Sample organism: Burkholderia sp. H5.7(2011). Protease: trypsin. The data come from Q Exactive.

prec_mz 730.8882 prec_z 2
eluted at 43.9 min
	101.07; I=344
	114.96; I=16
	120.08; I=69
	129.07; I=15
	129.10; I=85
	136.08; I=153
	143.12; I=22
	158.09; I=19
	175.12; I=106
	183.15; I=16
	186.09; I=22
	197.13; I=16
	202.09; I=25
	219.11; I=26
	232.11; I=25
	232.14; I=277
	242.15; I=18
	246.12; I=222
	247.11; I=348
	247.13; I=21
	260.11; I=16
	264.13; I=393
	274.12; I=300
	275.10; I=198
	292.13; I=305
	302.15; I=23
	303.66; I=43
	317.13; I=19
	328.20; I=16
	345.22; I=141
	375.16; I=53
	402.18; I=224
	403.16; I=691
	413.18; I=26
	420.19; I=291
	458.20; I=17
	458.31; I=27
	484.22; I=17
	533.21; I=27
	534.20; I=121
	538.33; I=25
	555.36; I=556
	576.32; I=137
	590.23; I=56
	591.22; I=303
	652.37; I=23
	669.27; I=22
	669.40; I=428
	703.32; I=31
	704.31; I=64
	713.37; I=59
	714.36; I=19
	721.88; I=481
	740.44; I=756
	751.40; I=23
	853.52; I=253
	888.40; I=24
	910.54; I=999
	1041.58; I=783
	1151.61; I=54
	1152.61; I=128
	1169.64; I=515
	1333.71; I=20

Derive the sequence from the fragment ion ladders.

A precursor at m/z 730.8882 with charge 2+ means a neutral mass of 1459.762 Da.

y series from the C-terminal end, starting value H2O + H+ (19.018):
y1 175.12: +156.10 = R
y2 232.14: +57.02 = G
y3 345.22: +113.08 = L/I
y4 458.31: +113.09 = L/I
y5 555.36: +97.05 = P
y6 669.40: +114.04 = N
y7 740.44: +71.04 = A
y8 853.52: +113.08 = L/I
y9 910.54: +57.02 = G
y10 1041.58: +131.04 = M
y11 1169.64: +128.06 = Q
MH+ exceeds the last y ion by 291.13, corresponding to maybe Q + Y; order not shown

The b ladder begins at 1.007 (a proton) and is read from the N-terminus:
b2 292.13: +291.12 = maybe Q + Y; order not shown
b3 420.19: +128.06 = Q

These singly charged ions give only part of the sequence: [gap 291.12]QMGLANPLLGR. L = Leu or Ile.

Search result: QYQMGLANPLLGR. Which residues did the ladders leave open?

291.12: QY, 291.122 by calculation
The peptide's calculated mass is 1459.761 Da.

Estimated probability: 0.99
Ion assignments: 101.07 [a1]; 136.08 [imm(Y)]; 158.09 [y1-17]; 175.12 [y1]; 186.09 [internal AN]; 232.14 [y2]; 242.15 [internal GLA]; 260.11 [internal QM]; 264.13 [a2]; 274.12 [b2-18]; 275.10 [b2-17]; 292.13 [b2]; 302.15 [internal MGL]; 317.13 [internal QMG]; 328.20 [y3-17]; 345.22 [y3]; 402.18 [b3-18]; 403.16 [b3-17]; 420.19 [b3]; 458.31 [y4]; 533.21 [b4-18]; 534.20 [b4-17]; 538.33 [y5-17]; 555.36 [y5]; 590.23 [b5-18]; 591.22 [b5-17]; 652.37 [y6-17]; 669.40 [y6]; 703.32 [b6-18]; 704.31 [b6-17]; 721.88 [parent-18^2]; 740.44 [y7]; 853.52 [y8]; 888.40 [b8-18]; 910.54 [y9]; 1041.58 [y10]; 1152.61 [y11-17]; 1169.64 [y11]